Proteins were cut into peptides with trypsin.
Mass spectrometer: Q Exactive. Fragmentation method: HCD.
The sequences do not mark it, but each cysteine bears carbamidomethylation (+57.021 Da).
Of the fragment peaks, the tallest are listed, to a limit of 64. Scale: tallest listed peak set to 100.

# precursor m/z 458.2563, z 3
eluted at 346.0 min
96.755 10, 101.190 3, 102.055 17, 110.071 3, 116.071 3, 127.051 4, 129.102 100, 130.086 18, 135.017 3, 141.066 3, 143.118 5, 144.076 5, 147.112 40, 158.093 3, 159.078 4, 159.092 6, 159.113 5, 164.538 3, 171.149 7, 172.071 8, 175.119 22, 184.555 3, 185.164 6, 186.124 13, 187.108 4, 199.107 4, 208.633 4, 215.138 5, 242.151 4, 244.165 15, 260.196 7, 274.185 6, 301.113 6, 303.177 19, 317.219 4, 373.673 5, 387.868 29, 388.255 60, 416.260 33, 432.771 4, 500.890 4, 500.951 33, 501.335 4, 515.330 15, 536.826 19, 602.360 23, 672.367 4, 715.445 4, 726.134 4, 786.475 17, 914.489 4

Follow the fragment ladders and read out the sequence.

Precursor record: m/z 458.2563 | charge 3+ | neutral mass 1371.747 Da.

y ladder, read from the C-terminal end, beginning with water plus a proton (19.018):
y1 175.119: +156.101 = R
y2 303.177: +128.058 = Q
y3 416.260: +113.083 = L/I
y4 515.330: +99.070 = V
y5 602.360: +87.030 = S
y6 715.445: +113.085 = L/I
y7 786.475: +71.030 = A
Gap from the last y ion to MH+: 586.28 = unidentified residues

b fragments, read from the N-terminus, starting with one proton (1.007):
b2 172.071: +171.064 = tentatively G + N, order unknown
b3 301.113: +129.042 = E

Joining the ladders at b 301.113 and y 786.475: 286.17 = unidentified residues

Reading, N- to C-terminus: <gap 171.064>E<gap 286.17>ALSVLQR (unresolved stretches are given as masses). Each L may be isoleucine.

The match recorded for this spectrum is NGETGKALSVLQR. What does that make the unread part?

NG weighs 171.064, for the gap of 171.064.
TGK weighs 286.164, for the gap of 286.17.
The peptide's calculated mass is 1371.747 Da.

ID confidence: confident, 99%
Peak identities:
- imm. E, 102.055
- a2, 144.076
- y1-NH3, 158.093
- b2, 172.071
- y1, 175.119
- y3 2+, 208.633
- b3, 301.113
- y2, 303.177
- y3, 416.260
- y4, 515.330
- y10 2+, 536.826
- y5, 602.360
- y6, 715.445
- y7, 786.475